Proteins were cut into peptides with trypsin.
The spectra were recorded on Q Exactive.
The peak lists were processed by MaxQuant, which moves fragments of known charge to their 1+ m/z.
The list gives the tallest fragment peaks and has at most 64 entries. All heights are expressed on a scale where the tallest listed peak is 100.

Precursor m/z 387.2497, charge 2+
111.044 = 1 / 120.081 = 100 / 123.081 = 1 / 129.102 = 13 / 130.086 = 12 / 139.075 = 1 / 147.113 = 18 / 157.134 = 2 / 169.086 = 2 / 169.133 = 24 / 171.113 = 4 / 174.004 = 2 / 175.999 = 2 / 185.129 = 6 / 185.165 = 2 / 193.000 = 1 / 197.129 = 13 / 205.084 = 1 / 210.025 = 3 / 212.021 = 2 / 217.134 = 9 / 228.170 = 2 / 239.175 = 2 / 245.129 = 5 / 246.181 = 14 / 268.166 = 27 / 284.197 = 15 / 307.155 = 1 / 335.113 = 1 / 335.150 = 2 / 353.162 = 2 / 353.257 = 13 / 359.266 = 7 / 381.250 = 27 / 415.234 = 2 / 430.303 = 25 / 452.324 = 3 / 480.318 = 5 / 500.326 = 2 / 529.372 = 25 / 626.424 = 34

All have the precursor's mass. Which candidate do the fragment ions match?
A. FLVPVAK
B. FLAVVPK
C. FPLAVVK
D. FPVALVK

D; FPVALVK. The matched b and y ions number 2 for A, 2 for B, 5 for C and 8 for D.

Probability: 0.99
Labelled peaks:
147.113,y1
246.181,y2
359.266,y3
430.303,y4
529.372,y5
626.424,y6
245.129,b2
415.234,b4
129.102,y1-H2O
130.086,y1-NH3
228.170,y2-H2O
217.134,a2
157.134,int. AL-CO
169.133,int. PV-CO
171.113,int. VA
185.129,int. AL
197.129,int. PV
268.166,int. PVA
284.197,int. VAL
381.250,int. PVAL
480.318,int. PVALV
120.081,imm(F)